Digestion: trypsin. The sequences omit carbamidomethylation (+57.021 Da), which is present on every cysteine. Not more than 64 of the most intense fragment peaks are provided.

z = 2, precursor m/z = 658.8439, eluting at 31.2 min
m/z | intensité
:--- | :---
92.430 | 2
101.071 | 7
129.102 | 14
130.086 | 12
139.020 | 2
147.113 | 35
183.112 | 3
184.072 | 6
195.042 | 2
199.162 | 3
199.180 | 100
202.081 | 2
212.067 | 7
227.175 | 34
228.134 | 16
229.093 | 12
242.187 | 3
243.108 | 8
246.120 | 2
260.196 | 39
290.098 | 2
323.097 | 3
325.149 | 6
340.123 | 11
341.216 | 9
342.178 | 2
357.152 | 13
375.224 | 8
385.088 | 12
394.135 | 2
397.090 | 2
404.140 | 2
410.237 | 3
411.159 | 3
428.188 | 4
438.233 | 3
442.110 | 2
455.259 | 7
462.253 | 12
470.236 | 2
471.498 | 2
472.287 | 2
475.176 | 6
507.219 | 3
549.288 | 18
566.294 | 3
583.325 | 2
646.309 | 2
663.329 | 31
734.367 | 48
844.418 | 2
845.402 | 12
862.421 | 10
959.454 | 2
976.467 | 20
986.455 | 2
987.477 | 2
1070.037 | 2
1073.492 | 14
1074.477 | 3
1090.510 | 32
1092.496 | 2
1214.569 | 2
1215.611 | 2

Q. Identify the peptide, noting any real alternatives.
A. LLNNQANSSDIK
Match confidence: 0.99

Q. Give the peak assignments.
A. 101.07 = immonium Q, 129.10 = y1-18, 130.09 = y1-17, 147.11 = y1, 184.07 = int NS-18, 199.18 = a2, 202.08 = int NS, 227.18 = b2, 228.13 = int LN, 229.09 = int NN, 242.19 = y2-18, 243.11 = int NQ, 260.20 = y2, 290.10 = int SSD, 341.22 = b3, 342.18 = int LNN, 357.15 = int NNQ, 375.22 = y3, 404.14 = int NSSD, 428.19 = int NNQA, 438.23 = b4-17, 455.26 = b4, 462.25 = y4, 470.24 = int LNNQ, 549.29 = y5, 566.29 = b5-17, 583.33 = b5, 646.31 = y6-17, 663.33 = y6, 734.37 = y7, 844.42 = y8-18, 845.40 = y8-17, 862.42 = y8, 976.47 = y9, 1073.49 = y10-17, 1090.51 = y10

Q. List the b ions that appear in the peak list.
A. b2, b3, b4 and b5.

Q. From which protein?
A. Chemotaxis protein (AA973_00500, A0A1A9H9F1, Helicobacter pylori), residues 344 to 355; it is shared, with other genes numbering 3.

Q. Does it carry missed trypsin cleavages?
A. No missed cleavages.

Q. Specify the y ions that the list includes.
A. y1, y2, y3, y4, y5, y6, y7, y8, y9 and y10.